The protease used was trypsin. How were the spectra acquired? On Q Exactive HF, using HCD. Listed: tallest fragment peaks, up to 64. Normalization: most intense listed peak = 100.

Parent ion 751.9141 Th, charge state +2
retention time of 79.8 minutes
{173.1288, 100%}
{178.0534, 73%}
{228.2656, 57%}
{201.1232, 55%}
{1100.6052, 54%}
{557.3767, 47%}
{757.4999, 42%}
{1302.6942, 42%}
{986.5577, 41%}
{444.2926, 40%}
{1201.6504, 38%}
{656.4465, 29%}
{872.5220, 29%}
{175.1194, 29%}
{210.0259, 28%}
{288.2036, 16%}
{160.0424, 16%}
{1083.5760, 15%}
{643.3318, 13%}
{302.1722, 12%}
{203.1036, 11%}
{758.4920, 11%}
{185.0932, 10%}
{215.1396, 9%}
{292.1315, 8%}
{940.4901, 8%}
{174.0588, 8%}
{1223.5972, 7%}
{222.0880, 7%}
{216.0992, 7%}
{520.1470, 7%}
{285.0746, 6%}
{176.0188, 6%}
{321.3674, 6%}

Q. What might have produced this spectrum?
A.
* SITTNNDTVLGVIR (very high, 99%)

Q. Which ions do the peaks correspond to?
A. 173.13: a2 | 175.12: y1 | 185.09: internal TT-H2O | 201.12: b2 | 203.10: internal TT | 215.14: internal IT | 216.10: internal TN | 288.20: y2 | 302.17: b3 | 444.29: y4 | 557.38: y5 | 643.33: y12-NH3++ | 656.45: y6 | 757.50: y7 | 872.52: y8 | 986.56: y9 | 1083.58: y10-NH3 | 1100.61: y10 | 1201.65: y11 | 1302.69: y12

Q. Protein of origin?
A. alpha-glucosidase (DBV15_12280, A0A4S2L381, Temnothorax longispinosus), residues 487 to 500.

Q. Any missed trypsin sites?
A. No site was missed.

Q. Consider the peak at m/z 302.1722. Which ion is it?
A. What appears at m/z 302.1722 is b3, namely the first 3 residues (SIT), charge 1+.